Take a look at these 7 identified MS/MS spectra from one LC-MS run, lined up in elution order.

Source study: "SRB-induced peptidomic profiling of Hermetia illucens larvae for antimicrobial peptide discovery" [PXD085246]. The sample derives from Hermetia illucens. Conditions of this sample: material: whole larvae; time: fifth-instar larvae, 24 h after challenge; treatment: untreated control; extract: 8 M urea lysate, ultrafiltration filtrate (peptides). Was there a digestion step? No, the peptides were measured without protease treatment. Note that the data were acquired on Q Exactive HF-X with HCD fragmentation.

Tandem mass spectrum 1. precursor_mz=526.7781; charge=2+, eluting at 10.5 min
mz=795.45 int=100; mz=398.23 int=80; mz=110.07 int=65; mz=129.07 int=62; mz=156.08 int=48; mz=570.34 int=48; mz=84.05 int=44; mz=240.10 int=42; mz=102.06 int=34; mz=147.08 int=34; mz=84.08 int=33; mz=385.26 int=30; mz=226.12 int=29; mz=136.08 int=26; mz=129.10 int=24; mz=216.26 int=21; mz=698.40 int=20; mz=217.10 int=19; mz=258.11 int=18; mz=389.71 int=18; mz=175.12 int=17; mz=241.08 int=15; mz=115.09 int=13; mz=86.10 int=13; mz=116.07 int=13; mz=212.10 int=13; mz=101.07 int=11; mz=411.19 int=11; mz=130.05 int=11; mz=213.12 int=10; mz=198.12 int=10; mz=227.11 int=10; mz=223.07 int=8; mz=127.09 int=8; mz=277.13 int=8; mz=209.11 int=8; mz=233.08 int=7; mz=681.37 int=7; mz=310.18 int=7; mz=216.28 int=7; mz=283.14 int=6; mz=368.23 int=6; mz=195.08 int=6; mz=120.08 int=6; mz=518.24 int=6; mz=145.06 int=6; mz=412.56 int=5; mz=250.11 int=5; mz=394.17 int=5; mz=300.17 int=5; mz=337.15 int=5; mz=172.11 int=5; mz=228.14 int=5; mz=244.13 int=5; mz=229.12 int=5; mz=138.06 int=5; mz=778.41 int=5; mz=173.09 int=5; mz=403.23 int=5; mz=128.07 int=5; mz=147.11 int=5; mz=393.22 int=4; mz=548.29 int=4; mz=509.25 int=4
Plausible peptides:
1) EQPQGQPIR (95%)
Ions assigned: 795.45 is y7 | 398.23 is y7²⁺ | 570.34 is y5 | 84.05 is imm(E-H2O) | 240.10 is b2-H2O | 102.06 is a1 | 385.26 is y3 | 226.12 is internal QP | 698.40 is y6 | 258.11 is b2 | 389.71 is y7-NH3²⁺ | 175.12 is y1 | 241.08 is b2-NH3 | 86.10 is imm(L/I) | 101.07 is imm(Q) | 198.12 is internal QP-CO | 681.37 is y6-NH3 | 283.14 is internal PQG | 368.23 is y3-NH3 | 337.15 is b3-H2O

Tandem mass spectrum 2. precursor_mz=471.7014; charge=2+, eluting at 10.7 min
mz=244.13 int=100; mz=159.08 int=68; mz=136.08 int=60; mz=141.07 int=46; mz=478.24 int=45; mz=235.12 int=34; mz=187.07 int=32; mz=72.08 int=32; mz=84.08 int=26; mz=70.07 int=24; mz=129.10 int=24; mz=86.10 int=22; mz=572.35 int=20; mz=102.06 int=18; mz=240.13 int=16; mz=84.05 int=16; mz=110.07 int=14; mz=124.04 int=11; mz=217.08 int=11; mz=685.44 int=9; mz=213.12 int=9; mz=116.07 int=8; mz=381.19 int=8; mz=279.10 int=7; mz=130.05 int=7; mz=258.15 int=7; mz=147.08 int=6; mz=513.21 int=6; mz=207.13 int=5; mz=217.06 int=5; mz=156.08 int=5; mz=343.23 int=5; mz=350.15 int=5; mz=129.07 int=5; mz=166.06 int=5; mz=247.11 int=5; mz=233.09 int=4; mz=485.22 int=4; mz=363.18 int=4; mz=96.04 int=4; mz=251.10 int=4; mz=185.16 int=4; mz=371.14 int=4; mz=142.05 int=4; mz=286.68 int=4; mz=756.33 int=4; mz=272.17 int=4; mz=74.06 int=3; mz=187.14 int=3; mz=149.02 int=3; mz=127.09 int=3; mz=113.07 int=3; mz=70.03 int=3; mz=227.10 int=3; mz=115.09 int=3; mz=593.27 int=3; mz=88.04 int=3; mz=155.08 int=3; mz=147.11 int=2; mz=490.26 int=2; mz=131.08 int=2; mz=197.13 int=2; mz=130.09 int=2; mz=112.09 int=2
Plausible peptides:
1) GEYDPHPQ (98%)
Ions assigned: 244.13 is y2 | 159.08 is a2 | 136.08 is imm(Y) | 478.24 is y4 | 235.12 is internal PH | 187.07 is b2 | 70.07 is imm(P) | 102.06 is imm(E) | 84.05 is imm(E-H2O) | 110.07 is imm(H) | 381.19 is y3 | 279.10 is internal YD | 130.05 is y1-NH3 | 147.08 is y1 | 207.13 is internal PH-CO | 350.15 is internal DPH | 129.07 is y1-H2O | 363.18 is y3-H2O | 251.10 is internal YD-CO | 756.33 is y6 | 227.10 is y2-NH3 | 593.27 is y5 | 88.04 is imm(D)

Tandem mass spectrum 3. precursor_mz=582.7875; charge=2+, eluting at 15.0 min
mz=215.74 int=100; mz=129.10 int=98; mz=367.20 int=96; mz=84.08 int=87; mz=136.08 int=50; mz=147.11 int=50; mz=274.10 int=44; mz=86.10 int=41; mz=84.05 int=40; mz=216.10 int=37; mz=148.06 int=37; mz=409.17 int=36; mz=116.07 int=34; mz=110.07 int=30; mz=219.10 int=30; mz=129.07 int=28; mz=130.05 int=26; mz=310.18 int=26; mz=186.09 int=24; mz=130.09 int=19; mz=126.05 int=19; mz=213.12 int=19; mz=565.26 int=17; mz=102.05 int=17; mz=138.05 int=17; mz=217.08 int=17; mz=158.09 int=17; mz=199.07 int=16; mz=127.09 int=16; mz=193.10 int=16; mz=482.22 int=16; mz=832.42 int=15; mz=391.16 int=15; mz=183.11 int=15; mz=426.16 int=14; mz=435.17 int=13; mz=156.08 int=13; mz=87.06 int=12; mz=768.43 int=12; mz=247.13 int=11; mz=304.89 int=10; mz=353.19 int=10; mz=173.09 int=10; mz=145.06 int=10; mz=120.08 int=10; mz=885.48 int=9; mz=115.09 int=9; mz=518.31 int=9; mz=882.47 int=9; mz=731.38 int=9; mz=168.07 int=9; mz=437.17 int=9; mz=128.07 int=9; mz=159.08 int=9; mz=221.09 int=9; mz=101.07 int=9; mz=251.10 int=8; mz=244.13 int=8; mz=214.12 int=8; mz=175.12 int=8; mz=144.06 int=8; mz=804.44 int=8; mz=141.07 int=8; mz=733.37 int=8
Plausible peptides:
1) TNTM(ox)RIVNAE (85%)
Ions assigned: 86.10 is imm(L/I) | 84.05 is imm(E-H2O) | 216.10 is b2 | 148.06 is y1 | 219.10 is y2 | 130.05 is y1-H2O | 102.05 is imm(E) | 199.07 is b2-NH3 | 87.06 is imm(N) | 768.43 is b7-CH4SO | 885.48 is y8-CH4SO | 733.37 is b6

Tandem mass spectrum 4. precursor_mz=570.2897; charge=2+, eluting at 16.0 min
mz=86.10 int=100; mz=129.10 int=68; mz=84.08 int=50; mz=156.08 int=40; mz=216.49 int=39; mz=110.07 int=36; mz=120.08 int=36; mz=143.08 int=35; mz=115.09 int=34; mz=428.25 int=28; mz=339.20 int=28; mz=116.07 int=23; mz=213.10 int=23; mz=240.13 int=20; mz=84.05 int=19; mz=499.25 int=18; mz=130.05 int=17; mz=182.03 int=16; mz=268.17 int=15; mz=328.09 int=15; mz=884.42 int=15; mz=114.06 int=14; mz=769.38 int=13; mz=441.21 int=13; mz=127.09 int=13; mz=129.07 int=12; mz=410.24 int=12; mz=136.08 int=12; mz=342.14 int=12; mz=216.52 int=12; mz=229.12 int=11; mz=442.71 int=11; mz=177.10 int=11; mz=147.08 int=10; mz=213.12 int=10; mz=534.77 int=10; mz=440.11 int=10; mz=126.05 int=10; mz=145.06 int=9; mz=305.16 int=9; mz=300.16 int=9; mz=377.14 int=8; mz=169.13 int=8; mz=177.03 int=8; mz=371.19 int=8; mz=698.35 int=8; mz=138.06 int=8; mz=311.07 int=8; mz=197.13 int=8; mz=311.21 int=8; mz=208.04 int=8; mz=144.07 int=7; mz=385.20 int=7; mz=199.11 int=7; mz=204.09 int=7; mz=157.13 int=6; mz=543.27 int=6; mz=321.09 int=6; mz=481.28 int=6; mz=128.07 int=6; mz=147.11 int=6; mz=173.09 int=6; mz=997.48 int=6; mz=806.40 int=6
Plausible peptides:
1) AALDAEKVEGH (99%)
Ions assigned: 86.10 is imm(L/I) | 84.08 is imm(K-NH3) | 156.08 is y1 | 110.07 is imm(H) | 143.08 is b2 | 115.09 is a2 | 428.25 is internal AEKV | 213.10 is y2 | 84.05 is imm(E-H2O) | 499.25 is y9²⁺ | 884.42 is y8 | 769.38 is y7 | 441.21 is y4 | 342.14 is y3 | 442.71 is y8²⁺ | 534.77 is y10²⁺ | 300.16 is internal ALD | 371.19 is b4 | 698.35 is y6 | 385.20 is y7²⁺ | 997.48 is y9

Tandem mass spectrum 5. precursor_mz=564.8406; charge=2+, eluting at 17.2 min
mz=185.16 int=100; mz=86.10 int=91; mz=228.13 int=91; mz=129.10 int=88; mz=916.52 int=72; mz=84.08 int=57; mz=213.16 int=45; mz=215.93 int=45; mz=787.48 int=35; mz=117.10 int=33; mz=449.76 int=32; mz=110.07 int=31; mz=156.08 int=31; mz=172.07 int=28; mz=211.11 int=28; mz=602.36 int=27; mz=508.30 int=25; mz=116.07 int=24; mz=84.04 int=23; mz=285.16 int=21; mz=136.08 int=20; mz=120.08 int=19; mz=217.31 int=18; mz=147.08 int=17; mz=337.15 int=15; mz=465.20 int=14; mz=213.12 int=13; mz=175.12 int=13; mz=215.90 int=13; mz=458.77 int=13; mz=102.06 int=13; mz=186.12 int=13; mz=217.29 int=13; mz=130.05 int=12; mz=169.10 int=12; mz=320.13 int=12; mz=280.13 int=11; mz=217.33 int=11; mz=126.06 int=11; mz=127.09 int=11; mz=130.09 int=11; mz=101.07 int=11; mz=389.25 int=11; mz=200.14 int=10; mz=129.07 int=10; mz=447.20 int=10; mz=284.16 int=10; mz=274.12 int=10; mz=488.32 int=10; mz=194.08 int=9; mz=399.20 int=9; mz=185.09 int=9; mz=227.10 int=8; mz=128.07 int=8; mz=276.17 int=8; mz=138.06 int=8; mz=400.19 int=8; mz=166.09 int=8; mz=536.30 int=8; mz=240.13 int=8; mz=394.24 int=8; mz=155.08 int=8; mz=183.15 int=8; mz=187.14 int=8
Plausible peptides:
1) LVEGKNVITR (99%)
Ions assigned: 185.16 is a2 | 86.10 is imm(L/I) | 916.52 is y8 | 84.08 is imm(K-NH3) | 213.16 is b2 | 787.48 is y7 | 449.76 is y8-H2O²⁺ | 602.36 is y5 | 508.30 is y9²⁺ | 84.04 is imm(E-H2O) | 175.12 is y1 | 458.77 is y8²⁺ | 102.06 is imm(E) | 389.25 is y3 | 488.32 is y4 | 276.17 is y2 | 394.24 is y7²⁺

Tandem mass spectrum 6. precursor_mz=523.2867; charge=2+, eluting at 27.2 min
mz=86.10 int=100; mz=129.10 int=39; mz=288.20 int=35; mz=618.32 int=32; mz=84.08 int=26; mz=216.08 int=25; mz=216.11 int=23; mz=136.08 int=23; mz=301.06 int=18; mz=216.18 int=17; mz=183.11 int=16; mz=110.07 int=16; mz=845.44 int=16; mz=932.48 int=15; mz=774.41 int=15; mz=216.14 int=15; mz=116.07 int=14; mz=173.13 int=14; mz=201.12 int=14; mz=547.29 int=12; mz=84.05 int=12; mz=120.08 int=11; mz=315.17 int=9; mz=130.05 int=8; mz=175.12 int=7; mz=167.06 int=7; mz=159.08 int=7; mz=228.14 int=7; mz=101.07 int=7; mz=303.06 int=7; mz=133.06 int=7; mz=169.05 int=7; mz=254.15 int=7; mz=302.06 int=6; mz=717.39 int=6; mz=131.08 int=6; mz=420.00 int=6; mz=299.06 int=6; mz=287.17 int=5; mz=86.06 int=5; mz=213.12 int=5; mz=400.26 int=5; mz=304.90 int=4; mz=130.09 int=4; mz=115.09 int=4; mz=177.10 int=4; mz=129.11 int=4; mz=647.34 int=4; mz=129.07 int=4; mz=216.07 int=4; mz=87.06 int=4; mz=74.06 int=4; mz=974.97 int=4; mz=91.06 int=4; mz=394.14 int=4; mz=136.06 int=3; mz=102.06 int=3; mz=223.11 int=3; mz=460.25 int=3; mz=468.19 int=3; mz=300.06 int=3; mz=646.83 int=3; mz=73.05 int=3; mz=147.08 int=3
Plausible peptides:
1) ISAGVASGDLR (99%)
Ions assigned: 86.10 is imm(L/I) | 288.20 is y2 | 618.32 is y6 | 183.11 is b2-H2O | 845.44 is y9 | 932.48 is y10 | 774.41 is y8 | 173.13 is a2 | 201.12 is b2 | 547.29 is y5 | 315.17 is internal SAGV | 175.12 is y1 | 159.08 is internal SA | 228.14 is internal AGV | 101.07 is internal AG-CO | 254.15 is b3-H2O | 717.39 is y7 | 131.08 is internal SA-CO | 129.11 is imm(R) | 129.07 is internal AG | 460.25 is y4

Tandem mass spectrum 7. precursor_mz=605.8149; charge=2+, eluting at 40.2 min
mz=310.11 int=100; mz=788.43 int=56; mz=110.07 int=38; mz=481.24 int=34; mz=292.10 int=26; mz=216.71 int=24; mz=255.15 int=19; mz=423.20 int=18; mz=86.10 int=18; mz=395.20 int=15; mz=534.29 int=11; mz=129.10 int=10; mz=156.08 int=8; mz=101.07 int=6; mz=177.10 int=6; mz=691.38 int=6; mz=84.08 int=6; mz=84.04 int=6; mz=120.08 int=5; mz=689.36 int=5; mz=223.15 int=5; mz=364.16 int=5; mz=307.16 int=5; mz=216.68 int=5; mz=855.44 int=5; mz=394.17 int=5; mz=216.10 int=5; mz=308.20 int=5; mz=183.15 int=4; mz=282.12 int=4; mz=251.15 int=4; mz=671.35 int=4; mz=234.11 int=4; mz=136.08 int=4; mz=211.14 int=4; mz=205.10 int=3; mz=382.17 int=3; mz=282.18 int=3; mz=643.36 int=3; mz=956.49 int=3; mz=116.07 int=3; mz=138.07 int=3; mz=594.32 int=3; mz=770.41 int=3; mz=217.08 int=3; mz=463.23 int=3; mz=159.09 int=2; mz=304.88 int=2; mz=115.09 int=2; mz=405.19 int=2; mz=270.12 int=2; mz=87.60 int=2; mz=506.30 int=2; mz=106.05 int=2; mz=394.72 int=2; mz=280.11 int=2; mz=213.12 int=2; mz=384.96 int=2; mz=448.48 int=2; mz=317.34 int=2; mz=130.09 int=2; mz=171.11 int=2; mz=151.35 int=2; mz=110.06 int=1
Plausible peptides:
1) GDHIPPIPEHV (98%)
Ions assigned: 310.11 is b3 | 788.43 is y7 | 110.07 is imm(H) | 481.24 is y4 | 292.10 is b3-H2O | 255.15 is y2 | 423.20 is b4 | 86.10 is imm(L/I) | 395.20 is a4 | 534.29 is internal PPIPE | 691.38 is y6 | 84.04 is imm(E-H2O) | 223.15 is internal HI-CO | 364.16 is internal PEH | 308.20 is internal IPP | 183.15 is internal IP-CO | 282.12 is a3 | 251.15 is internal HI | 671.35 is internal PPIPEH | 211.14 is internal IP | 956.49 is b9 | 594.32 is y5 | 463.23 is y4-H2O | 405.19 is b4-H2O | 394.72 is y7²⁺